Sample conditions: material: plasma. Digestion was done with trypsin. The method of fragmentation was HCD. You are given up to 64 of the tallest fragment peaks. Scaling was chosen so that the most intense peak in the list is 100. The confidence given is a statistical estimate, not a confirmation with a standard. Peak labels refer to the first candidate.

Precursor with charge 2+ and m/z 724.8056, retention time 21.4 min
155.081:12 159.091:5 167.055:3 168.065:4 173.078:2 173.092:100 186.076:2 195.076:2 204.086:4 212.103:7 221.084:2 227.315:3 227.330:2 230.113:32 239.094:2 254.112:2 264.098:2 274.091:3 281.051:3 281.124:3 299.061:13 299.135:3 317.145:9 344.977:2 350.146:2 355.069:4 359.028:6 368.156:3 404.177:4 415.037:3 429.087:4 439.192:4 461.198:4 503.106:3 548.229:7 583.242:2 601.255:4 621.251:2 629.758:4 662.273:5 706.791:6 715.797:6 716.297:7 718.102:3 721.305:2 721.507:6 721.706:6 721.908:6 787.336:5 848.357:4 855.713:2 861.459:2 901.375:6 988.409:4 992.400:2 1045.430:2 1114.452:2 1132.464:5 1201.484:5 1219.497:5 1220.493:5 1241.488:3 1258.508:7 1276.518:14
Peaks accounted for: y2 173.092; y3 230.113; b14 1276.518; y2-H2O 155.081; y4 317.145; y7 548.229; b14-H2O 1258.508; p-NH3 2+ 716.297; b2 212.103; b9 901.375; p-H2O 2+ 715.797; b13 isotope 1220.493; b8 787.336; b13 1219.497; imm W 159.091; b13-H2O 1201.484; y8 662.273; b12 1132.464; b5-H2O 439.192; b10 988.409; y6 461.198; y5 404.177; b7 601.255; y9 848.357; b4-H2O 368.156; b3 299.135; b3-H2O 281.124; b12-H2O 1114.452; b11 1045.430; y11 992.400; b7-H2O 583.242; b2-NH3 195.076
Peptide call: NPSSAGSWNSGSSGPG 99%
PTMs: none; Error: +0.2 ppm; Neutral mass: 1447.597 Da; Residues whose order the peaks leave open: N1-P2, S4-A5, G6-S7, P15-G16